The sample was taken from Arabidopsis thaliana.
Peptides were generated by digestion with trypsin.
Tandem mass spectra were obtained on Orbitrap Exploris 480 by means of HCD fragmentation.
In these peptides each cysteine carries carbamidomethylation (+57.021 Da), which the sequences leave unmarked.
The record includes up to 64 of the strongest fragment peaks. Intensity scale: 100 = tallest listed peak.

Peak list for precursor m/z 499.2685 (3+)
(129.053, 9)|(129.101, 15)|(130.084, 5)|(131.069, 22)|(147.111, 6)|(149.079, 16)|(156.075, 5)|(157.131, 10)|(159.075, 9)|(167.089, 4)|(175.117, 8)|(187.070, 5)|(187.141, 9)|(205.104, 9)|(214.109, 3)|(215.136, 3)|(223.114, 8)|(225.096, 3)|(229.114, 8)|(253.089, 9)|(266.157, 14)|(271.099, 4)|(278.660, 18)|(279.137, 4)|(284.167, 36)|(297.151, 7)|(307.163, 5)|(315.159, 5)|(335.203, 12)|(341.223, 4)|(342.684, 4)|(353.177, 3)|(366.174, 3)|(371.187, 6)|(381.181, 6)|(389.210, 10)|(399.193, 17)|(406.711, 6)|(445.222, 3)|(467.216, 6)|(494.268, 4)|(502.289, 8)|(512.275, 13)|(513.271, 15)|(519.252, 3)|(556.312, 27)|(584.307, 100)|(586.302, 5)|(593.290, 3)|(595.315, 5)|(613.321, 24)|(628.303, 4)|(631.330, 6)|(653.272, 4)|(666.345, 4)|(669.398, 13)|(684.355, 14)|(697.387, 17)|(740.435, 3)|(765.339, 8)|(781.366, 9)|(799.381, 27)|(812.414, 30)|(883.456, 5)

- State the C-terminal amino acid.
  Lysine, i.e. K.

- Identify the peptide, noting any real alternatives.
  - AIRDGAIDATIDHK 99%

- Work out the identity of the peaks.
  - y1-H2O, 129.101
- y1-NH3, 130.084
- y1, 147.111
- a2, 157.131
- internal DA-CO, 159.075
- internal DA, 187.070
- internal TI-CO, 187.141
- internal TI, 215.136
- internal DH-CO, 225.096
- internal ID, 229.114
- internal DH, 253.089
- y2-H2O, 266.157
- y2, 284.167
- y5^2, 307.163
- b3, 341.223
- y6^2, 342.684
- internal IDH, 366.174
- internal AIDA, 371.187
- y3-H2O, 381.181
- y3, 399.193
- b8^2, 406.711
- internal TIDH, 467.216
- y4-H2O, 494.268
- y4, 512.275
- b5, 513.271
- a6, 556.312
- b6, 584.307
- y5-H2O, 595.315
- y5, 613.321
- y6-H2O, 666.345
- a7, 669.398
- y6, 684.355
- b7, 697.387
- y7-H2O, 781.366
- y7, 799.381
- b8, 812.414
- b9, 883.456
Likely co-fragmented peptide: VVHQEGDVEIVDR (3+, m/z 498.92): y1 175.117, y3 389.210, y4 502.289, y5 631.330, b7 765.339